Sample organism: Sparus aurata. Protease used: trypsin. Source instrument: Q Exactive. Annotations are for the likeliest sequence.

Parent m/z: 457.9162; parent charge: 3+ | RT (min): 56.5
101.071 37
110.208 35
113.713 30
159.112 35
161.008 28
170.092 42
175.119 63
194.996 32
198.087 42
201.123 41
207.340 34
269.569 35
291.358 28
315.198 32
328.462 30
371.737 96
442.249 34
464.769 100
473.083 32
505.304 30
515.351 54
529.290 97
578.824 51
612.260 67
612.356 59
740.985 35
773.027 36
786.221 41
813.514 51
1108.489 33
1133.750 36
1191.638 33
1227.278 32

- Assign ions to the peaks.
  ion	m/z
y1	175.12
y5²⁺	315.20
y6²⁺	371.74
y8²⁺	464.77
y9²⁺	529.29
y10²⁺	578.82
y5-NH3	612.36
b2-H2O	198.09
b6-H2O	612.26
a1	101.07

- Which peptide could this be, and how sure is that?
  QSVEADIANLRR
Match probability: 99%
Next best: none

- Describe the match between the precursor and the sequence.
  Using the theoretical m/z of 457.9162, one obtains an error of +0.1 ppm.

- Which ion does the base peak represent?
  m/z 464.769 is identified as y8²⁺, representing the last 8 residues (ADIANLRR), charge 2+.

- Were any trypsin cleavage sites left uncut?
  Missed cleavage count: 1; located after R11.